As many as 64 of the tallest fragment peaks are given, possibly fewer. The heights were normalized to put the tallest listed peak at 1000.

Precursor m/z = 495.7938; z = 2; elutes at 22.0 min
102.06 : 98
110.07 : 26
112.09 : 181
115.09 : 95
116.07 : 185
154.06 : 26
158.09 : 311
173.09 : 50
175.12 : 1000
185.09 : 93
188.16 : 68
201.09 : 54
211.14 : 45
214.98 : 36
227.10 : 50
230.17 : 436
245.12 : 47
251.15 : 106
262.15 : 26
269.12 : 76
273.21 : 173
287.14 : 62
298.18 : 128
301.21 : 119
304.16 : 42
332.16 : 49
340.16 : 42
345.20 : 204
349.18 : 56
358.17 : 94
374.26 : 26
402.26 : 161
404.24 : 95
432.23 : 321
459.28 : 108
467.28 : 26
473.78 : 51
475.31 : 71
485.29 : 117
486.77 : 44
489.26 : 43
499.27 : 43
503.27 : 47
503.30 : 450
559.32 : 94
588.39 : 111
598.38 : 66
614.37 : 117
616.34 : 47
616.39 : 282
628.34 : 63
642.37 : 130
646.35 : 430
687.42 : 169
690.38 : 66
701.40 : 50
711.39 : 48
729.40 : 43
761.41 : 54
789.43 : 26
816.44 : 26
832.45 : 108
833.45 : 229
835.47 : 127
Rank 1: [TMT6plex]-ATTLAER
Est. probability: 0.99
Molecular formula: C39[13C]4H76N11[15N]O14
Error: +2.2 ppm
Explained intensity: 53%
Bonds covered: 6 of 6
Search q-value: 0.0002
Annotation:
mz,ion
175.12,y1+ +R
304.16,y2+ +E
690.38,y6+
301.21,b1+ +[TMT6plex]-A
402.26,b2+ +T
503.30,b3+ +T
616.39,b4+ +L
687.42,b5+ +A
158.09,y1-NH3+
287.14,y2-NH3+
358.17,y3-NH3+
485.29,b3-H2O+
598.38,b4-H2O+
273.21,a1+
374.26,a2+
475.31,a3+
588.39,a4+
173.09,internal AE-CO
201.09,internal AE
102.06,immonium E
112.09,immonium R-NH3
230.17,whole tag
Probable co-eluting peptide: [TMT6plex]-DSPLSSR, charge 2, m/z 495.78; its peaks: y2+ 262.15, y3+ 349.18, b2+ 432.23, y5+ 559.32, b4+ 642.37, y6+ 646.35, b5+ 729.40

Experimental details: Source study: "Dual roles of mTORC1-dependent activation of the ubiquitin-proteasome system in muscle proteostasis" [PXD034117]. The sample was taken from Mus musculus. Sample details: material: skeletal muscle. The protein sample was treated with trypsin for digestion. The instrument in this experiment was Q Exactive HF.